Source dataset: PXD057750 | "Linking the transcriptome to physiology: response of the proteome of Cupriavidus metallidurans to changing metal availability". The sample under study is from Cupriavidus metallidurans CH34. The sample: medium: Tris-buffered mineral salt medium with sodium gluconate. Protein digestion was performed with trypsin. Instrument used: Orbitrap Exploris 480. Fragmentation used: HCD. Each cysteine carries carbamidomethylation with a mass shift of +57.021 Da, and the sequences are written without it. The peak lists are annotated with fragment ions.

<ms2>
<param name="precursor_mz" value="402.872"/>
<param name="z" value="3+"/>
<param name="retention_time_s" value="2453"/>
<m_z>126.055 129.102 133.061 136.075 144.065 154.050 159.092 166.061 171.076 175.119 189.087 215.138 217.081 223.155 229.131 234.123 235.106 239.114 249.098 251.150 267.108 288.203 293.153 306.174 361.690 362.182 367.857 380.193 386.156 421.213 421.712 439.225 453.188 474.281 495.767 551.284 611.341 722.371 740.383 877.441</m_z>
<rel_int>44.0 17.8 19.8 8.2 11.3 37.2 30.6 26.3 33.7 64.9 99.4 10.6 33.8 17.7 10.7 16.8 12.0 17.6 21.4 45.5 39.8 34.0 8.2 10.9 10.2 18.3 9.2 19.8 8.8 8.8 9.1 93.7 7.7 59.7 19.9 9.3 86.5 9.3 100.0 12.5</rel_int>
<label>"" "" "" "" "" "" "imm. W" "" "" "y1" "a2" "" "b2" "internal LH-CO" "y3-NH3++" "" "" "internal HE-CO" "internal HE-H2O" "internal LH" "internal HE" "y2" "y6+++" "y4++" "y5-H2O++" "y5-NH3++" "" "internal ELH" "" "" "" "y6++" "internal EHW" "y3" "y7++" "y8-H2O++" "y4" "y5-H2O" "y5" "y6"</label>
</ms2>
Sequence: SELHEHWLR
How sure: firm
Could also be: none close
Modified residues: none; Calculated monoisotopic mass: 1205.5942 Da; Share of listed intensity explained: 76%; Protein: Universal stress protein, UspA family (uspA6, Q1LMK6); Taxon: Cupriavidus metallidurans; Neutral mass: 1205.594 Da; Peptide ends: one end was not made by the enzyme; Order not fixed by the main ion series: S1-E2